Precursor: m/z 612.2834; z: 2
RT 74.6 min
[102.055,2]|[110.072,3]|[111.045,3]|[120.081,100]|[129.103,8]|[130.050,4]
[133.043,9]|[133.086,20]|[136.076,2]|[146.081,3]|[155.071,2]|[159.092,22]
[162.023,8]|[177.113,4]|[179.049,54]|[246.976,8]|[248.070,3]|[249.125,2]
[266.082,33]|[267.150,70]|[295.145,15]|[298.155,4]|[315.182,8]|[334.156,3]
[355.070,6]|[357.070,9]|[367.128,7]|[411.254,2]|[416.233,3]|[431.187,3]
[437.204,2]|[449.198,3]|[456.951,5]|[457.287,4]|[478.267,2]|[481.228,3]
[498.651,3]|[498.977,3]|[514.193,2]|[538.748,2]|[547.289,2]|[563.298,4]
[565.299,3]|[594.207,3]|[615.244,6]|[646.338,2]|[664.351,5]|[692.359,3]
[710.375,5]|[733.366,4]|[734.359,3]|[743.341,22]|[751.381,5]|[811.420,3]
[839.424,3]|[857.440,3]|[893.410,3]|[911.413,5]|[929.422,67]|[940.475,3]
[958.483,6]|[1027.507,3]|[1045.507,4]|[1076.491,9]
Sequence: FFWKTFTSC(+57.02), almost certain, 99%
Calculated monoisotopic mass: 1222.5481 Da; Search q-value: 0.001; Protein: Somatostatin (SST, P61278); Precursor neutral mass: 1222.552 Da; Order not shown by the fragments: none
Fragment annotation: 179.049 y1 | 266.082 y2 | 367.128 y3 | 514.193 y4 | 615.244 y5 | 743.341 y6 | 929.422 y7 | 1076.491 y8 | 538.748 y8 2+ | 295.145 b2 | 481.228 b3 | 710.375 b5 | 857.440 b6 | 958.483 b7 | 1045.507 b8 | 248.070 y2-H2O | 911.413 y7-H2O | 692.359 b5-H2O | 839.424 b6-H2O | 940.475 b7-H2O | 1027.507 b8-H2O | 267.150 a2 | 249.125 internal TF | 315.182 internal WK | 334.156 internal FW | 416.233 internal WKT | 437.204 internal TFTS | 478.267 internal KTFT | 563.298 internal FWKT | 120.081 imm(F) | 133.043 imm(C(cam)) | 159.092 imm(W)

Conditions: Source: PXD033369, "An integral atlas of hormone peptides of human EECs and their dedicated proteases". The sample was obtained from Homo sapiens. Digestion protocol: none (no protease). Source instrument: Orbitrap Exploris 480.